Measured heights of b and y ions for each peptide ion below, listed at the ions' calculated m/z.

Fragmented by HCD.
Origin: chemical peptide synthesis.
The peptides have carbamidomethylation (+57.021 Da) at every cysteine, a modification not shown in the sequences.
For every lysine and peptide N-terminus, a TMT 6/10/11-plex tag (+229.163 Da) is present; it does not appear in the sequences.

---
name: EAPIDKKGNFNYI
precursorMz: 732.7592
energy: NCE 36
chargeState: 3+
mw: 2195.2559
mz_array: [132.102, 295.165, 359.213, 409.208, 430.250, 527.303, 556.839, 640.387, 721.432, 735.468, 755.414, 763.979, 778.945, 821.001, 884.014, 894.535, 919.532, 951.556, 1084.599]
intensity_array: [17, 100, 600, 17, 600, 33, 67, 83, 1000, 50, 817, 33, 83, 100, 267, 50, 217, 133, 50]
label: ["y1", "y2", "b1", "y3", "b2", "b3", "b6^2", "b4", "y8^2", "b7^2", "b5", "b8^2", "y9^2", "b9^2", "y11^2", "b10^2", "y12^2", "b11^2", "y7"]

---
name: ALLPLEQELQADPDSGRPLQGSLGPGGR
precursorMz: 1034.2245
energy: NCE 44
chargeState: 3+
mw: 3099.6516
mz_array: [175.119, 232.140, 289.162, 301.207, 322.180, 386.215, 414.291, 443.236, 519.788, 527.375, 556.320, 624.428, 626.349, 643.352, 669.865, 700.374, 727.379, 737.512, 775.905, 828.432, 866.555, 941.516, 994.613, 1038.569, 1080.578, 1123.656, 1338.724, 1550.803]
intensity_array: [140, 20, 20, 1000, 10, 100, 980, 130, 20, 670, 60, 40, 20, 50, 380, 150, 20, 120, 270, 100, 100, 50, 40, 430, 90, 50, 10, 20]
label: ["y1", "y2", "y3", "b1", "y7^2", "y4", "b2", "y5", "y11^2", "b3", "y6", "b4", "y13^2", "y7", "y14^2", "y8", "y15^2", "b5", "y16^2", "y9", "b6", "y10", "b7", "y11", "b18^2", "b8", "y14", "y16"]

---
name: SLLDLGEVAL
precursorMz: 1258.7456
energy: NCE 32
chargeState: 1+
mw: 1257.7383
mz_array: [317.202, 430.286, 543.370, 658.397, 771.481, 828.503, 957.545, 1056.614, 1127.651]
intensity_array: [140, 240, 220, 1000, 280, 220, 720, 380, 220]
label: ["b1", "b2", "b3", "b4", "b5", "b6", "b7", "b8", "b9"]

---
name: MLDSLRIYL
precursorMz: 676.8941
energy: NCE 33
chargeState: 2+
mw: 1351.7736
mz_array: [295.165, 361.211, 473.273, 529.815, 589.322, 611.347, 764.466, 992.578]
intensity_array: [167, 333, 667, 167, 1000, 333, 833, 167]
label: ["y2", "b1", "b6^2", "b7^2", "b3", "b8^2", "y6", "y8"]

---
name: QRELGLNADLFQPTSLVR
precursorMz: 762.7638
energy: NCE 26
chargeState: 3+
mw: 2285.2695
mz_array: [556.325, 613.838, 670.380, 672.404, 743.914, 800.462, 807.944, 947.531, 1060.615]
intensity_array: [111, 1000, 444, 667, 444, 222, 667, 111, 111]
label: ["b8^2", "b9^2", "b10^2", "y6", "b11^2", "y7", "b12^2", "y8", "y9"]